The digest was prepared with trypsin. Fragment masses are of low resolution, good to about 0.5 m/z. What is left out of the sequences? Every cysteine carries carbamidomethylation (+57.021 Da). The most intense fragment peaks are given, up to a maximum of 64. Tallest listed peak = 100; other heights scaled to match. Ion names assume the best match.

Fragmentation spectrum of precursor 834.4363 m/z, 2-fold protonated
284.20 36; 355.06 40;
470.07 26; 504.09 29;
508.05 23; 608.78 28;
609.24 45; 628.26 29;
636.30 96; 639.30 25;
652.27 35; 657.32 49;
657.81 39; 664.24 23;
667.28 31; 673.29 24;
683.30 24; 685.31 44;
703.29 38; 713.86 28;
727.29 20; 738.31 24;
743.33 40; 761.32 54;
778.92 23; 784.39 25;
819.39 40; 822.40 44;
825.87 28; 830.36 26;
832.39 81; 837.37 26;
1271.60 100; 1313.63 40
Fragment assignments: y2 +HK 284.20 | y5 +M[Oxidation]LL 657.32 | y11 1313.63 | y11^2 657.81 | y12^2 +L 713.86 | b3 +QIL 355.06 | b6 +GK[Succinyl]S 727.29 | b7 +G 784.39 | b11 1271.60 | b11^2 636.30 | y5-H2O 639.30
Candidates, best first:
- QILGK[Succinyl]SGINM[Oxidation]LLHK (low)
Neutral mass: 1666.858 Da